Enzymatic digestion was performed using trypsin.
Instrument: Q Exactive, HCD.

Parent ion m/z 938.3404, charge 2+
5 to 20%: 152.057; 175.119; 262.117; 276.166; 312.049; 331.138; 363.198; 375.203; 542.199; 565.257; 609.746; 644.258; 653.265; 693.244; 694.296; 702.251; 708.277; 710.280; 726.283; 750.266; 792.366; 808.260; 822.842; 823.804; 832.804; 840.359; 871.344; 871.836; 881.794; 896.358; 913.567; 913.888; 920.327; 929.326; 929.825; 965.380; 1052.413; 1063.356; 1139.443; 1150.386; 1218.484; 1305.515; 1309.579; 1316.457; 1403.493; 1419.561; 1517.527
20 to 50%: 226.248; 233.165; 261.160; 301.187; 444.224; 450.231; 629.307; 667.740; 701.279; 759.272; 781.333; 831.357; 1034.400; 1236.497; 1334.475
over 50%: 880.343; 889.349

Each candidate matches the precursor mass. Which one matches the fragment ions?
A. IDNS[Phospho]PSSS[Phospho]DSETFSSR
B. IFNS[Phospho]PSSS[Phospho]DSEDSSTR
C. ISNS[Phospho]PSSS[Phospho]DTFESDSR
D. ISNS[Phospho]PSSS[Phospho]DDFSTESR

Final answer: B, IFNS[Phospho]PSSS[Phospho]DSEDSSTR. Series b and y, matched ions: 2 for A, 18 for B, 2 for C and 2 for D.

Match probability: 0.98
Ion assignments: 175.12 is y1; 233.17 is a2; 261.16 is b2; 262.12 is FN internal; 276.17 is y2; 363.20 is y3; 375.20 is b3; 444.22 is b4-H3PO4; 450.23 is y4; 542.20 is b4; 565.26 is y5; 667.74 is y12 2+; 694.30 is y6; 702.25 is y13-H3PO4 2+; 708.28 is b6-H2O; 726.28 is b6; 759.27 is y14-H3PO4 2+; 781.33 is y7; 808.26 is y14 2+; 832.80 is y15-H3PO4 2+; 881.79 is y15 2+; 889.35 is p-H3PO4 2+; 896.36 is y8; 929.33 is p-H2O 2+; 929.83 is p-NH3 2+; 965.38 is y9-H3PO4; 1052.41 is y10-H3PO4; 1063.36 is y9; 1139.44 is y11-H3PO4; 1150.39 is y10; 1236.50 is y12-H3PO4; 1316.46 is y12-H2O; 1334.48 is y12; 1403.49 is y13-H3PO4; 1517.53 is y14-H3PO4